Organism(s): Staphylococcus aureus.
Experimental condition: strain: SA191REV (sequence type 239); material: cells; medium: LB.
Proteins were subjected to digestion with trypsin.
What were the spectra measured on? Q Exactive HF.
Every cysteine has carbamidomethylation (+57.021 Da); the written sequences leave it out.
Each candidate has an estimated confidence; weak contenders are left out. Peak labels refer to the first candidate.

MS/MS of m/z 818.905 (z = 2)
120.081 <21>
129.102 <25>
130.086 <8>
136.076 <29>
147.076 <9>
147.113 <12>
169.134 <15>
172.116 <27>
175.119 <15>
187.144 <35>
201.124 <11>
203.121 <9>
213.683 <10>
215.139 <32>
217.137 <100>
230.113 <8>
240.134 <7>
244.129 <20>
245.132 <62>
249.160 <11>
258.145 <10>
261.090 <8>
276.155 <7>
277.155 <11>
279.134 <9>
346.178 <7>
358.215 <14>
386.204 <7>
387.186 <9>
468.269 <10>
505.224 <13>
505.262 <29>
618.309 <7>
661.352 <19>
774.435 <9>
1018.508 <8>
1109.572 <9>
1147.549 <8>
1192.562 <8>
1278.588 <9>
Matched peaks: 147.113 (y1 +K), 505.224 (y5), 618.309 (y6 +L), 1192.562 (y12), 215.139 (b2 +TL), 346.178 (b3 +M), 129.102 (y1-H2O), 130.086 (y1-NH3), 244.129 (y2-H2O), 187.144 (a2)
Potential peptides:
1. TLMVTDGTSLLGADDK | 0.90
Monoisotopic mass: 1635.8026 Da | Bonds covered: 6 of 15 | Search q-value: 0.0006 | Organism: Staphylococcus aureus | Observed mass: 1635.795 Da | Peptide ends: one end was not made by the enzyme | Order not shown by the fragments: T1-L2, T5-L10, G12-D15